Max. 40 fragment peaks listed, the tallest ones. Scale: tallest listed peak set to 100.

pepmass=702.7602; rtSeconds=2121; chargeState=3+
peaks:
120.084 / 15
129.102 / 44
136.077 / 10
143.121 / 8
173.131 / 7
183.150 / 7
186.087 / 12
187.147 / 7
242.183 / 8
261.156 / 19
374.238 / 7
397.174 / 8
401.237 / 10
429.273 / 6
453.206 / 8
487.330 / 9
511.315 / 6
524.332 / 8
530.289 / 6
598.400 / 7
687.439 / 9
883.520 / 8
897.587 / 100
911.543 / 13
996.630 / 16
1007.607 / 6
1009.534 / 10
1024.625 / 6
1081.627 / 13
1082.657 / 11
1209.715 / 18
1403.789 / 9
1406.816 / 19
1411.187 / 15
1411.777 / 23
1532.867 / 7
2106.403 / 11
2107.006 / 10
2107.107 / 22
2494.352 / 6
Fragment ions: 261.156 = y2 | 374.238 = y3 | 487.330 = y4 | 687.439 = y6 | 897.587 = y8 | 1082.657 = y10 | 598.400 = y11(2+) | 911.543 = b11 | 1024.625 = b12 | 1081.627 = b13 | 1209.715 = b14 | 1007.607 = b12-NH3 | 996.630 = a12
Peptide: AKVAVLGASGGIGQPLSLLLKN
Confidence: probable, 90%
Mods: none | Formula: C95H168N26O27 | Error: +0.7 ppm | Share of listed intensity explained: 43% | Cleavages seen: 8 of 21 | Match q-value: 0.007 | Organism: Ictidomys tridecemlineatus | Neutral mass: 2105.259 Da | Stretches of unproven order: A1-G11, P15-L16, S17-L18, K21-N22

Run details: Sample origin: Ictidomys tridecemlineatus. The analysis was done without digesting the sample with a protease. The measurements were made on Xevo G2-S QTof.